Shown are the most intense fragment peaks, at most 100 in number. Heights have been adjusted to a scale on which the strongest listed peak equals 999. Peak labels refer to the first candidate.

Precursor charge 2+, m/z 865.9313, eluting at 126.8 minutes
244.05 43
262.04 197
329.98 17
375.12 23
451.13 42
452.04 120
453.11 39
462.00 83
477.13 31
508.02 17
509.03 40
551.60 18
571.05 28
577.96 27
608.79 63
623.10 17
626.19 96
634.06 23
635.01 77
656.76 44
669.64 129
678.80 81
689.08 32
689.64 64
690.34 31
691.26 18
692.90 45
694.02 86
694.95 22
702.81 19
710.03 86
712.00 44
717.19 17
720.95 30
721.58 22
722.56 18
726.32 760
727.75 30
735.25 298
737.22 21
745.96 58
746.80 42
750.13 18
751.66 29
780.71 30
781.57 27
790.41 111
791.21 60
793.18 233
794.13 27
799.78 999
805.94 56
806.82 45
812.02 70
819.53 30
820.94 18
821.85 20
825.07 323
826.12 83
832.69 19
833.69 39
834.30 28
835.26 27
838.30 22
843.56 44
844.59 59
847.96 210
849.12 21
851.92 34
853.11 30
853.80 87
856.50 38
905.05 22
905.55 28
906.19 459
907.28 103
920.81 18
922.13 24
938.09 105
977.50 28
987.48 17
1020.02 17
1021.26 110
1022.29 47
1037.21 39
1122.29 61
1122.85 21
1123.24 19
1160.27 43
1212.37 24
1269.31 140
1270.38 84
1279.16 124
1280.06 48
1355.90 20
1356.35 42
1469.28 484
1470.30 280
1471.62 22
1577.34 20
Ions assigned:
1469.28 → b11
906.19 → b6
825.07 → y7
1470.30 → b11 iso1
793.18 → b5
262.04 → y2
1269.31 → b9
1279.16 → y12
452.04 → b1
1021.26 → b7
938.09 → y8
907.28 → b6 iso1
710.03 → y6
694.02 → b4
1270.38 → b9 iso1
462.00 → y4
826.12 → y7 iso1
608.79 → y5
1122.29 → b8
1280.06 → y12 iso1
1022.29 → b7 iso1
692.90 → y6-NH3
1356.35 → b10
509.03 → b2
1037.21 → y9
453.11 → b1 iso1
794.13 → b5 iso1
694.95 → b4 iso1
Proposed sequence: (+304.21)-FGGQVLDTM(+15.99)SIEN
Probability correct: 0.99
PTMs: a TMTpro tag on the N-terminus and oxidation on M9
Formula: C68[13C]7H120N16[15N]2O26S
Monoisotopic mass: 1729.8517 Da
Intensity explained: 43%
Cleavages seen: 10 of 12
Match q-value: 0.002

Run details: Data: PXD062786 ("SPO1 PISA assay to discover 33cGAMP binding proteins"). The sample derives from Bacillus phage SPO1. The sample: material: phage-infected cell lysate; extract: soluble protein after heat treatment (PISA); multiplexed conditions: buffer control, 3′3′-cGAMP 200 µM, 3′3′-cGG 200 µM; heat gradient 48–58 °C. Digestion enzyme: trypsin. Tandem mass spectra were obtained on Orbitrap Eclipse by means of CID fragmentation. The fragment scans are low resolution (about ±0.5 m/z).